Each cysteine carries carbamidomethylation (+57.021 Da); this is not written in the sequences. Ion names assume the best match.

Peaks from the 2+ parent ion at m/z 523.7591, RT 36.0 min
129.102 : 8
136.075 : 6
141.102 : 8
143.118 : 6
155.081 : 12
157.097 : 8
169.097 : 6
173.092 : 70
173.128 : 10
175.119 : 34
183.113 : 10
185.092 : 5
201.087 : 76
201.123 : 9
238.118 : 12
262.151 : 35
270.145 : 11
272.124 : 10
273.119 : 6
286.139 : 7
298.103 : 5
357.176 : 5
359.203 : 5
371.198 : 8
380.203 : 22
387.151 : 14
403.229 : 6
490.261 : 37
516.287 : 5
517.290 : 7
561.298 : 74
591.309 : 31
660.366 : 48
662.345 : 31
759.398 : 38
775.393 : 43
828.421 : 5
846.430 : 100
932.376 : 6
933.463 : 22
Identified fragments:
- a2, 173.092
- int(SL-CO), 173.128
- y1, 175.119
- int(SL-H2O), 183.113
- b2, 201.087
- int(SL), 201.123
- b3, 272.124
- y2-NH3, 273.119
- int(ADV), 286.139
- int(ADVA), 357.176
- b4, 387.151
- y3, 403.229
- y4, 490.261
- y5, 561.298
- y6, 660.366
- y7, 775.393
- y8-H2O, 828.421
- y8, 846.430
Call: AEADVASLN[Deamidated]R
Conf.: 99%
Modified residues: deamidation on N9
Elemental formula: C42H71N13O18
Calculated monoisotopic mass: 1045.5040 Da
Error: -0.3 ppm
Intensity explained: 66%
Observed mass: 1045.504 Da
Residues the ladder does not order: A1-E2, L8-N9

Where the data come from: The sample was taken from Homo sapiens. Note that fragmentation was by HCD.